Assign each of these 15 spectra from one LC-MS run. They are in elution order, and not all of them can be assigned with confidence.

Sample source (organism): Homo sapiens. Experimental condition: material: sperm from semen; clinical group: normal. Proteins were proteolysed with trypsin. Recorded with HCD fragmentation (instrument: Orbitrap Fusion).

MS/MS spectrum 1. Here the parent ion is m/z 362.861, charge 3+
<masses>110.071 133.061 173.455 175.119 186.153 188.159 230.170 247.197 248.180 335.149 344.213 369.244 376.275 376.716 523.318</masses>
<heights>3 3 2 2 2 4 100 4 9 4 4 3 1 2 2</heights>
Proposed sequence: [TMT6plex]-RPGPDC[Carbamidomethyl]R
Certainty: 0.90
Fragment annotation:
mz,ion
175.12,y1
335.15,y2
376.72,b5++
523.32,b3-NH3
230.17,tag ion

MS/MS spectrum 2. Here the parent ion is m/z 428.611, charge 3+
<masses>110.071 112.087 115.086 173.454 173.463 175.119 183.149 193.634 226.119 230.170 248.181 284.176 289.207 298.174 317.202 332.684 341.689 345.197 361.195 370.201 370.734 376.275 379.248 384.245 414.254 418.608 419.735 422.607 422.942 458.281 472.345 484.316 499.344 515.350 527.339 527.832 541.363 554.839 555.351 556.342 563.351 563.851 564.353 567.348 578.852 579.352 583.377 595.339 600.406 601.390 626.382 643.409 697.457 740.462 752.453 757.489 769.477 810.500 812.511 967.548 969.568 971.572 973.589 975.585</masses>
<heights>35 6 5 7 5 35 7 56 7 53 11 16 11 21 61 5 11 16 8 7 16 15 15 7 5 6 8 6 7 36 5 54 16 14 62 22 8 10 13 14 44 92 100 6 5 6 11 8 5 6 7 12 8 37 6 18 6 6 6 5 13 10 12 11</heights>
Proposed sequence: [TMT6plex]-SPLPQK[TMT6plex]R
Certainty: 0.98
Fragment annotation:
mz,ion
175.12,y1
757.49,y4
379.25,y4++
484.32,y6++
317.20,b1
414.25,b2
527.34,b3
752.45,b5
515.35,y2-NH3
643.41,y3-NH3
740.46,y4-NH3
370.73,y4-NH3++
289.21,a1
499.34,a3
422.61,parent-H2O+++
583.38,internal PQK[TMT6plex]
112.09,imm(R-NH3)
230.17,tag ion
422.94,parent-H2O+++ isotope

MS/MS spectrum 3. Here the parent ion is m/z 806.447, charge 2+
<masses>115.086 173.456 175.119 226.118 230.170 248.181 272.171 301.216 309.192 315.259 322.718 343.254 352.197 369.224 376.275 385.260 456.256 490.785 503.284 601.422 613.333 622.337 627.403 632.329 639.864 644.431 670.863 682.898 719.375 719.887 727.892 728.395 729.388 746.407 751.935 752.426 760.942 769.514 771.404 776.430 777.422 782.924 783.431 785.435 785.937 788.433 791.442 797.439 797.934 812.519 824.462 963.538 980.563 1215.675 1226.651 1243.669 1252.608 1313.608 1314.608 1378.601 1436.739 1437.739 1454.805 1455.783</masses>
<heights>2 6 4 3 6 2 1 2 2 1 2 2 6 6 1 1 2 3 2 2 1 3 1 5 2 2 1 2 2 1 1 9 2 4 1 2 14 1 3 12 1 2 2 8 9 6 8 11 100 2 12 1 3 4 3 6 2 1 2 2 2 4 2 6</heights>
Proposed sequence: [TMT6plex]-LC[Carbamidomethyl]ERPLASSPPR
Certainty: 0.99
Fragment annotation:
mz,ion
175.12,y1
272.17,y2
369.22,y3
456.26,y4
824.46,y8
980.56,y9
490.79,y9++
343.25,b1
503.28,b2
632.33,b3
788.43,b4
1243.67,b9
622.34,b9++
670.86,b10++
352.20,y3-NH3
963.54,y9-NH3
1252.61,y11-NH3
771.40,b4-NH3
1226.65,b9-NH3
613.33,b9-H2O++
315.26,a1
1215.68,a9
797.44,parent-H2O++
797.93,parent-NH3++
230.17,tag ion

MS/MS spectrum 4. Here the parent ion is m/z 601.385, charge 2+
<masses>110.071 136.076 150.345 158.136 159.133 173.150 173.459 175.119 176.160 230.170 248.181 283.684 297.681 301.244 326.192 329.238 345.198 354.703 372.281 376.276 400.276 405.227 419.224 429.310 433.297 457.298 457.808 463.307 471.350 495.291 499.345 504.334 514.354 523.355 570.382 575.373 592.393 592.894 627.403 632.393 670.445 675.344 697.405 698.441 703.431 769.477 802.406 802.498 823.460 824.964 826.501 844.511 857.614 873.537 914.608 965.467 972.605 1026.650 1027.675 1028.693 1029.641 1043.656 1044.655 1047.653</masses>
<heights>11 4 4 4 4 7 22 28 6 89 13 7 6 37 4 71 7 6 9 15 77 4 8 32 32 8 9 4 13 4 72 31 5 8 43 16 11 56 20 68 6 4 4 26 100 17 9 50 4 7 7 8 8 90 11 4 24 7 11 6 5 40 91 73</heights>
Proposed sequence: [TMT6plex]-VAVAGAAGK[TMT6plex]
Certainty: 0.99
Fragment annotation:
mz,ion
376.28,y1
433.30,y2
504.33,y3
575.37,y4
632.39,y5
703.43,y6
802.50,y7
873.54,y8
329.24,b1
400.28,b2
499.35,b3
570.38,b4
627.40,b5
698.44,b6
769.48,b7
826.50,b8
301.24,a1
372.28,a2
471.35,a3
670.45,a6
230.17,tag ion

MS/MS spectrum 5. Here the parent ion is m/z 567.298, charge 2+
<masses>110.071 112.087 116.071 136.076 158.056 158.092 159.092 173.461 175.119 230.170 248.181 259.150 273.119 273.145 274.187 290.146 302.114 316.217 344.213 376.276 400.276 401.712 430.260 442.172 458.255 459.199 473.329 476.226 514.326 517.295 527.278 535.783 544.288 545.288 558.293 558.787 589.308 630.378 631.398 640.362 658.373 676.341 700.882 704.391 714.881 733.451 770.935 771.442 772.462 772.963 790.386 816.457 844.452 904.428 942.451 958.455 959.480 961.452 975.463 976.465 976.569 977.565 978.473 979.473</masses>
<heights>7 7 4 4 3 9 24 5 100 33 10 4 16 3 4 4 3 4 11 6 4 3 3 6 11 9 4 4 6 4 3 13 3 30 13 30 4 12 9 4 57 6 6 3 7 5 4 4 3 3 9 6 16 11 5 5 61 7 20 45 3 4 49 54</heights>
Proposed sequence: [TMT6plex]-NNSLWDR
Certainty: 0.99
Fragment annotation:
mz,ion
175.12,y1
290.15,y2
476.23,y3
589.31,y4
676.34,y5
790.39,y6
344.21,b1
458.26,b2
545.29,b3
658.37,b4
844.45,b5
959.48,b6
158.09,y1-NH3
273.12,y2-NH3
459.20,y3-NH3
527.28,b3-H2O
640.36,b4-H2O
942.45,b6-NH3
316.22,a1
430.26,a2
517.30,a3
630.38,a4
816.46,a5
558.29,parent-H2O++
558.79,parent-NH3++
302.11,internal WD
112.09,imm(R-NH3)
159.09,imm(W)
230.17,tag ion

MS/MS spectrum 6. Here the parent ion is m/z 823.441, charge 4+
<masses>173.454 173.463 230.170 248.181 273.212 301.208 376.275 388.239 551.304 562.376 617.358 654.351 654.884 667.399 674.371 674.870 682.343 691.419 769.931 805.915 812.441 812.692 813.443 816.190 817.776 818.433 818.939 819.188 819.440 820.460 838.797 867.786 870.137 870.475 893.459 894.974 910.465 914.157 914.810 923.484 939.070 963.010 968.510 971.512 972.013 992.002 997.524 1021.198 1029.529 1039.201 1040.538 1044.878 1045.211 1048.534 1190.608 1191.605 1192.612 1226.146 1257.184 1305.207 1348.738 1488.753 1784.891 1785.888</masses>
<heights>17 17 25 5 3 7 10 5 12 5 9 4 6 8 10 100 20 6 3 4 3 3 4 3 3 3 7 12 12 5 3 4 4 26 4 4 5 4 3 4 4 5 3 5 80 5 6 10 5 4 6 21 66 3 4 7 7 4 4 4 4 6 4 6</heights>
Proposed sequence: [TMT6plex]-ASYMPPK[TMT6plex]DPGYSTEMK[TMT6plex]EESVK[TMT6plex]
Certainty: 0.99
Fragment annotation:
mz,ion
376.28,y1
562.38,y3
691.42,y4
820.46,y5
654.88,y7++
769.93,y9++
813.44,y10++
894.97,y11++
923.48,y12++
972.01,y13++
1029.53,y14++
1305.21,y17++
870.48,y17+++
914.16,y18+++
968.51,y19+++
997.52,y20+++
301.21,b1
388.24,b2
551.30,b3
682.34,b4
617.36,b7++
1348.74,b8
674.87,b8++
992.00,b14++
910.47,b18+++
963.01,y13-H2O++
273.21,a1
654.35,a4
818.94,parent-H2O++++
819.19,parent-NH3++++
667.40,internal PPK[TMT6plex]D
230.17,tag ion
819.44,parent-NH3++++ isotope

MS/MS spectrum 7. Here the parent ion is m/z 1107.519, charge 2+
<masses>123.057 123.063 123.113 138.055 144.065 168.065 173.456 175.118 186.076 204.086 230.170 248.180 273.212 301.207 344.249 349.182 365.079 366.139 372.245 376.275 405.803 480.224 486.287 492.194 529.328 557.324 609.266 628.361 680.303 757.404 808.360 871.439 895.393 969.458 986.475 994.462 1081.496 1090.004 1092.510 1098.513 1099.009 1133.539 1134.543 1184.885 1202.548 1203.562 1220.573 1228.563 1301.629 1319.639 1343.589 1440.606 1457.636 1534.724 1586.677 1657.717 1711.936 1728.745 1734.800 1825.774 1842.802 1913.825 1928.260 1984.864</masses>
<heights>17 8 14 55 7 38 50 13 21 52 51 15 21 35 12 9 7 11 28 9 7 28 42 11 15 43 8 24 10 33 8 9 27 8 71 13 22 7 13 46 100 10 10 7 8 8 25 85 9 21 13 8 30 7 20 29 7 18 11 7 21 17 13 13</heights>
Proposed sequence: [TMT6plex]-AANAAENDFSVSQAEMSSR
Certainty: 0.99
Fragment annotation:
mz,ion
175.12,y1
349.18,y3
480.22,y4
609.27,y5
680.30,y6
808.36,y7
895.39,y8
994.46,y9
1081.50,y10
1228.56,y11
1343.59,y12
1457.64,y13
1586.68,y14
1657.72,y15
1728.75,y16
1842.80,y17
1913.83,y18
301.21,b1
372.25,b2
486.29,b3
557.32,b4
628.36,b5
757.40,b6
871.44,b7
986.48,b8
1133.54,b9
1220.57,b10
1319.64,b11
1534.72,b13
1734.80,b15
1440.61,y13-NH3
1825.77,y17-NH3
1301.63,b11-H2O
273.21,a1
344.25,a2
529.33,a4
1098.51,parent-H2O++
1099.01,parent-NH3++
230.17,tag ion
1134.54,b9 isotope

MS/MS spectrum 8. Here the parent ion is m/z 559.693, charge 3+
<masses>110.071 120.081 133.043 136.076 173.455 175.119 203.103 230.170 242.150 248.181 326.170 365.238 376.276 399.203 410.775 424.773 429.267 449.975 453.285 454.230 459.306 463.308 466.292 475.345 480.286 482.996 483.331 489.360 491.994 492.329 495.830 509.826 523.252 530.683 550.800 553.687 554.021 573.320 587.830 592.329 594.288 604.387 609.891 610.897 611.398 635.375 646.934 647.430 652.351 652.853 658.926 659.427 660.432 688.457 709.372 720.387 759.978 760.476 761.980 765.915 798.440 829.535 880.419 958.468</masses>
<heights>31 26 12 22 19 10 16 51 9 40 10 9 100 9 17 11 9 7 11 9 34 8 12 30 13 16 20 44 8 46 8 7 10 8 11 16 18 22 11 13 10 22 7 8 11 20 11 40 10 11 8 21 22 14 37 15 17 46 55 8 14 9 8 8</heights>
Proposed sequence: [TMT6plex]-K[TMT6plex]NFGIK[TMT6plex]VPS
Certainty: 0.75
Fragment annotation:
mz,ion
203.10,y2
659.43,y4
829.54,y6
424.77,b3++
453.29,b4++
509.83,b5++
688.46,b6++
553.69,parent-H2O+++
554.02,parent-NH3+++
120.08,imm(F)
230.17,tag ion

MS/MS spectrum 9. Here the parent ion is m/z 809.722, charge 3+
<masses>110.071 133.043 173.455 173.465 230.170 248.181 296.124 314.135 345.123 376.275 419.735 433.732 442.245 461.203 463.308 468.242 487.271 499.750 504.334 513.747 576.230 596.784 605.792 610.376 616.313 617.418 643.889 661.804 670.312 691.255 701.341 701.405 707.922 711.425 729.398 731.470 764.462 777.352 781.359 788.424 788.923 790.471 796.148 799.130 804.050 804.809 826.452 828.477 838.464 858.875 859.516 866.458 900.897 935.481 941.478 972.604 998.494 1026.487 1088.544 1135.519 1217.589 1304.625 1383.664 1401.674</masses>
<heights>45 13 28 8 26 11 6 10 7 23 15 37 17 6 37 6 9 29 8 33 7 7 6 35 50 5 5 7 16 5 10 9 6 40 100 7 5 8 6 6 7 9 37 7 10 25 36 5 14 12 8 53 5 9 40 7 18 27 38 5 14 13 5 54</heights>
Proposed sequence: [TMT6plex]-QEELHC[Carbamidomethyl]PSEFDDTFSK[TMT6plex]
Certainty: 0.99
Fragment annotation:
mz,ion
376.28,y1
463.31,y2
610.38,y3
711.43,y4
826.45,y5
941.48,y6
1088.54,y7
1217.59,y8
1304.63,y9
1401.67,y10
701.34,y10++
781.36,y11++
487.27,b2
616.31,b3
729.40,b4
866.46,b5
433.73,b5++
1026.49,b6
513.75,b6++
605.79,b8++
670.31,b9++
858.88,b12++
1383.66,y10-H2O
596.78,b8-H2O++
661.80,b9-NH3++
701.41,a4
838.46,a5
998.49,a6
804.05,parent-NH3+++
296.12,internal PSE-H2O
314.14,internal PSE
345.12,internal C[Carbamidomethyl]PS
461.20,internal PSEF
576.23,internal PSEFD
691.26,internal PSEFDD
110.07,imm(H)
133.04,imm(C(cam))
230.17,tag ion

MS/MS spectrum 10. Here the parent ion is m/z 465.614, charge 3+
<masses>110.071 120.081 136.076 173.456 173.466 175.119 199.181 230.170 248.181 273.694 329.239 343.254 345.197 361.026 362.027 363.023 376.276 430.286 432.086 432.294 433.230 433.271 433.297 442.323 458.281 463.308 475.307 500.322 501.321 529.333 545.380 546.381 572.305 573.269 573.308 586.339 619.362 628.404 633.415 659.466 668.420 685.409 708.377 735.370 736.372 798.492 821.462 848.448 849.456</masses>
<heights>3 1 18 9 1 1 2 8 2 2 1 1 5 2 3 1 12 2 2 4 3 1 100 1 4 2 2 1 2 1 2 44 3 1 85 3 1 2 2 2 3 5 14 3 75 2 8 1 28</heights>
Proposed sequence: [TMT6plex]-DIDYLIGK[TMT6plex]
Certainty: 0.99
Fragment annotation:
mz,ion
376.28,y1
433.30,y2
546.38,y3
273.69,y3++
659.47,y4
345.20,b1
458.28,b2
573.31,b3
736.37,b4
849.46,b5
430.29,a2
708.38,a4
821.46,a5
136.08,imm(Y)
230.17,tag ion

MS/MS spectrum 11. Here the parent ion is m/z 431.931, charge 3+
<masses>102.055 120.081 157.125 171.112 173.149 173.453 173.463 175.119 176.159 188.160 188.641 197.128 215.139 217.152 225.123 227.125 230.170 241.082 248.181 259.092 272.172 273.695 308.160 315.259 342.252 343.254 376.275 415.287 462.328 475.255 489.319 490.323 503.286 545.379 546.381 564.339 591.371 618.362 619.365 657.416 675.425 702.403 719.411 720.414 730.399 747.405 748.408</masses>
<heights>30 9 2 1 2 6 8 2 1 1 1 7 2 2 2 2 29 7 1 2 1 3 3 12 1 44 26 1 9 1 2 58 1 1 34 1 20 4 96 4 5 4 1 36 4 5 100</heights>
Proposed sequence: [TMT6plex]-LFEELGK[TMT6plex]
Certainty: 0.99
Fragment annotation:
mz,ion
376.28,y1
188.64,y1++
217.15,y2++
546.38,y3
273.70,y3++
675.43,y4
343.25,b1
490.32,b2
619.37,b3
748.41,b4
415.29,y2-H2O
657.42,y4-H2O
730.40,b4-H2O
315.26,a1
462.33,a2
591.37,a3
720.41,a4
171.11,internal LG
241.08,internal EE-H2O
259.09,internal EE
102.06,imm(E)
120.08,imm(F)
230.17,tag ion

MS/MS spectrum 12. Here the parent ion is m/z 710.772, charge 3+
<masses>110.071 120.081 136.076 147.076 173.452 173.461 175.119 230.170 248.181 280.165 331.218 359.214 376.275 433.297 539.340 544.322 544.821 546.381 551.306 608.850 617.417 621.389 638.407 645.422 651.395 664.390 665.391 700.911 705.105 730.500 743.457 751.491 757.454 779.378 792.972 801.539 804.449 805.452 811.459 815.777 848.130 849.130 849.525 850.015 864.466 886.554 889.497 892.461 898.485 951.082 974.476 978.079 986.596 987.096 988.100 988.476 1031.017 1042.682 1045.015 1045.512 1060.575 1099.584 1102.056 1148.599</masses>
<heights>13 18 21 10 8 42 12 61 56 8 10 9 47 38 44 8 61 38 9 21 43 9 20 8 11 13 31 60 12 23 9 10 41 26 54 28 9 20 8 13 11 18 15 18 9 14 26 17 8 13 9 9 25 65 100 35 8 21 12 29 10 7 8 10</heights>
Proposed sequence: [TMT6plex]-EGSLK[TMT6plex]DQLALAIGK[TMT6plex]
Certainty: 0.99
Fragment annotation:
mz,ion
376.28,y1
433.30,y2
546.38,y3
617.42,y4
730.50,y5
801.54,y6
1042.68,y8
886.55,y13++
359.21,b1
544.82,b6++
608.85,b7++
665.39,b8++
700.91,b9++
757.45,b10++
792.97,b11++
331.22,a1
705.11,parent-NH3+++
230.17,tag ion

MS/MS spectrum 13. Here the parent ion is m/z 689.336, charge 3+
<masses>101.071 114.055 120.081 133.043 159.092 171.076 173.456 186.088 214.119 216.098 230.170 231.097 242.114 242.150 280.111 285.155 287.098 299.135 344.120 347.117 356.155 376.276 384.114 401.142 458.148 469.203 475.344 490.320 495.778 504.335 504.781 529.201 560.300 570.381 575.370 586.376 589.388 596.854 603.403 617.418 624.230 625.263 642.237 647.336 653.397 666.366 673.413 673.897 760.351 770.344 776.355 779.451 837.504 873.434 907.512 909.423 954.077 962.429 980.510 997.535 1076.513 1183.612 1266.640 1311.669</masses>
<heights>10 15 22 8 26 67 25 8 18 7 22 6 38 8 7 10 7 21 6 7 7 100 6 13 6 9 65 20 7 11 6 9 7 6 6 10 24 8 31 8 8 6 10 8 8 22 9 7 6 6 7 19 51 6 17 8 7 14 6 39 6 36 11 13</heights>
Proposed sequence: [Acetyl]-AGAGGGNDIQWC[Carbamidomethyl]FSQVK[TMT6plex]
Certainty: 0.99
Fragment annotation:
mz,ion
376.28,y1
475.34,y2
603.40,y3
837.50,y5
997.54,y6
1183.61,y7
1311.67,y8
114.06,b1
171.08,b2
242.11,b3
299.14,b4
356.16,b5
586.38,y3-NH3
673.41,y4-NH3
980.51,y6-NH3
647.34,y8-H2O++
214.12,a3
186.09,internal GAG
216.10,internal SQ
242.15,internal IQ
287.10,internal GND
344.12,internal GGND
347.12,internal WC[Carbamidomethyl]
101.07,imm(Q)
120.08,imm(F)
133.04,imm(C(cam))
159.09,imm(W)
230.17,tag ion

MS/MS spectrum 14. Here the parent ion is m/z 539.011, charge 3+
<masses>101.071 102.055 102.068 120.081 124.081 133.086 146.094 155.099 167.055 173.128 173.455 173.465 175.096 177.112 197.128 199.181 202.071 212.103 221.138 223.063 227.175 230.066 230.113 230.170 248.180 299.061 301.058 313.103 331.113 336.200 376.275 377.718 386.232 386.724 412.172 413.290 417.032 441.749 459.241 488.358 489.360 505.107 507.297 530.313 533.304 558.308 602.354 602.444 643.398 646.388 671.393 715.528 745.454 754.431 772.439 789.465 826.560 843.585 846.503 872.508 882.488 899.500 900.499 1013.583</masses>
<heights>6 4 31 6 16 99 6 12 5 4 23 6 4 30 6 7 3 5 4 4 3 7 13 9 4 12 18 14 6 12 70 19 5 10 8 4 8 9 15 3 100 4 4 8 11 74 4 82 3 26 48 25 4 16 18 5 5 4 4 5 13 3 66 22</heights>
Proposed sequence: [TMT6plex]-DNVLTQIILK[TMT6plex]
Certainty: 0.99
Fragment annotation:
mz,ion
376.28,y1
489.36,y2
602.44,y3
715.53,y4
843.59,y5
459.24,b2
558.31,b3
671.39,b4
772.44,b5
900.50,b6
1013.58,b7
826.56,y5-NH3
754.43,b5-H2O
882.49,b6-H2O
530.31,a3
643.40,a4
872.51,a6
199.18,internal II-CO
212.10,internal TQ-H2O
227.18,internal II
230.11,internal TQ
101.07,imm(Q)
230.17,tag ion

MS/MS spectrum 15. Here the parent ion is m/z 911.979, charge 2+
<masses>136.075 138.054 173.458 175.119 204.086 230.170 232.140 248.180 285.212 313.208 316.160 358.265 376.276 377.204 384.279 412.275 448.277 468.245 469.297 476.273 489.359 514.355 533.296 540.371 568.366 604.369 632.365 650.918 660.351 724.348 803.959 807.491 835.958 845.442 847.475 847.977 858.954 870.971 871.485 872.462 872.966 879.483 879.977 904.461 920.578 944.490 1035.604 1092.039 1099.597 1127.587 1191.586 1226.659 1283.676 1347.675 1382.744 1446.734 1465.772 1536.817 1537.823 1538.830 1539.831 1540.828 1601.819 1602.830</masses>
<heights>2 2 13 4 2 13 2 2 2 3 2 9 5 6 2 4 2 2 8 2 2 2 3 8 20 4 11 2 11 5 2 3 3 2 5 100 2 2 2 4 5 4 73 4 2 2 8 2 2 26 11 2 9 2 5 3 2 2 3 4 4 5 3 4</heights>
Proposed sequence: [TMT6plex]-M[Oxidation]VGVPAALDM[Oxidation]MLTGR
Certainty: 0.50
Alternative assignments: [TMT6plex]-M[Oxidation]VGVPAALDMM[Oxidation]LTGR - 0.40
The doubt is over which residue is modified.
Fragment annotation under the best match:
mz,ion
175.12,y1
232.14,y2
724.35,y6
1191.59,y11
1347.68,y13
1446.73,y14
377.20,b1
476.27,b2
533.30,b3
632.37,b4
871.49,b7
1099.60,b9
316.16,y3-NH3
660.35,y6-CH4SO
1127.59,y11-CH4SO
1226.66,y12-CH4SO
1283.68,y13-CH4SO
1382.74,y14-CH4SO
412.28,b2-CH4SO
469.30,b3-CH4SO
568.37,b4-CH4SO
807.49,b7-CH4SO
920.58,b8-CH4SO
1035.60,b9-CH4SO
448.28,a2
604.37,a4
879.98,parent-CH4SO++
230.17,tag ion